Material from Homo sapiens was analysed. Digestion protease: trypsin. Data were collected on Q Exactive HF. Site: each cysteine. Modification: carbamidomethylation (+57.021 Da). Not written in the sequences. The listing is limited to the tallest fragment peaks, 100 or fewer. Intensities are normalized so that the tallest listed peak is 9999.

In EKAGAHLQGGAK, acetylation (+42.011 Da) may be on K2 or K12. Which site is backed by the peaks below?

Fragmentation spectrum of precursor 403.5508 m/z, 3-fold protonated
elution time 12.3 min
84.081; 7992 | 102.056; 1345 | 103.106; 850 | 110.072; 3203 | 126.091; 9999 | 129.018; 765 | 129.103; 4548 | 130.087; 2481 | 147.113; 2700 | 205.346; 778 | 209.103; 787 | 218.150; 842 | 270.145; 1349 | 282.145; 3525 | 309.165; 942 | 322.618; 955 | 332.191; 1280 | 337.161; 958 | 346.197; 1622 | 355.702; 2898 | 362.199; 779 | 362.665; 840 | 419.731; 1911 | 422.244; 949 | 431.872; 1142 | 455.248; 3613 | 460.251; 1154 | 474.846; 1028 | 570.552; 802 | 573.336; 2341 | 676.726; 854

Checked against y1 at 147.113, y7^2+ at 355.702 and y10^2+ at 455.248: K2 fits, no fit for K12. It is on K2, making the peptide EK(+42.01)AGAHLQGGAK.

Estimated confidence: confident, 99%
Fragment ions: 147.113 (y1); 218.150 (y2); 332.191 (y4); 460.251 (y5); 573.336 (y6); 355.702 (y7^2+); 419.731 (y9^2+); 455.248 (y10^2+); 129.103 (y1-H2O); 130.087 (y1-NH3); 282.145 (b2-H2O); 102.056 (a1); 209.103 (internal-AH); 337.161 (internal-AGAH); 84.081 (K-NH3 immonium); 110.072 (H immonium); 126.091 (K(ac)-NH3 immonium)